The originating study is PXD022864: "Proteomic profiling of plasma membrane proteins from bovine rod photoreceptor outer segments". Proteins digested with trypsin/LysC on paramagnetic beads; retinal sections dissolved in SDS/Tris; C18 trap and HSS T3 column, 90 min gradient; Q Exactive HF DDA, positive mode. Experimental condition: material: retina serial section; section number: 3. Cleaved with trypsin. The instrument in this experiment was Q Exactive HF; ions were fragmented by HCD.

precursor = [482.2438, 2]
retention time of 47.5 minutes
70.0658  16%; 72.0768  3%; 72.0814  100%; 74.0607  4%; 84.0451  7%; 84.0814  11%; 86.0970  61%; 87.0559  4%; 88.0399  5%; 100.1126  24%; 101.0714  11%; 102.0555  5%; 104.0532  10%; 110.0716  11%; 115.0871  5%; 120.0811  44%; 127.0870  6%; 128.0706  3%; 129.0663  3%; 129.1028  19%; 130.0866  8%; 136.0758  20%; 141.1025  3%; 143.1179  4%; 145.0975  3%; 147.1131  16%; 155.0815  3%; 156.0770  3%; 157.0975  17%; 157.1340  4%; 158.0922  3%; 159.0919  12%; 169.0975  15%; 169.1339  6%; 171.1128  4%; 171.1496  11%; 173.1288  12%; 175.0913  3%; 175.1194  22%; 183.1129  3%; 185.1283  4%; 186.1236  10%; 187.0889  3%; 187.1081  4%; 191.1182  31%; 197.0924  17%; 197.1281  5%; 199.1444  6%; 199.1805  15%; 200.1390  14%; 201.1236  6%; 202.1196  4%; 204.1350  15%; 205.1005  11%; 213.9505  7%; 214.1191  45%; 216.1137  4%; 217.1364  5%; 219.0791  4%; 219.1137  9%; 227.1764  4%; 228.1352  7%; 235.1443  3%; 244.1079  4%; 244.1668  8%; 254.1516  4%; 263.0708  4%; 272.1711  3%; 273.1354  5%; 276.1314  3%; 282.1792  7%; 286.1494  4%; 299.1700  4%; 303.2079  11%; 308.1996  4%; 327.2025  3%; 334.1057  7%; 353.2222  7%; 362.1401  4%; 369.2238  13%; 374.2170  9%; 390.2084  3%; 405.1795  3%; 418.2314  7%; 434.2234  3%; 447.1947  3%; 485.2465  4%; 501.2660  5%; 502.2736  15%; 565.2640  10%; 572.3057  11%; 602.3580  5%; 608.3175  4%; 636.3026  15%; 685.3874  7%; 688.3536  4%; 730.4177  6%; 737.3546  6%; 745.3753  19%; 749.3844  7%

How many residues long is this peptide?
It has 9 residues.

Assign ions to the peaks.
[(175.1194, "y1"), (374.2170, "y4"), (502.2736, "y5"), (688.3536, "y6"), (745.3753, "y7"), (219.1137, "b2"), (276.1314, "b3"), (158.0922, "y1-17"), (286.1494, "y3-17"), (485.2465, "y5-17"), (191.1182, "a2"), (84.0451, "imm(Q-17)"), (101.0714, "imm(Q)"), (120.0811, "imm(F)"), (159.0919, "imm(W)")]

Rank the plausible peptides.
AFGWQAGAR, 98%
Another precursor seems to contribute: VNLAM[Oxidation]DVGK (2+, m/z 481.75): y1 147.1131, y2 204.1350, b2 214.1191, b3 327.2025, y4 418.2314, y5 565.2640, y6 636.3026, y7 749.3844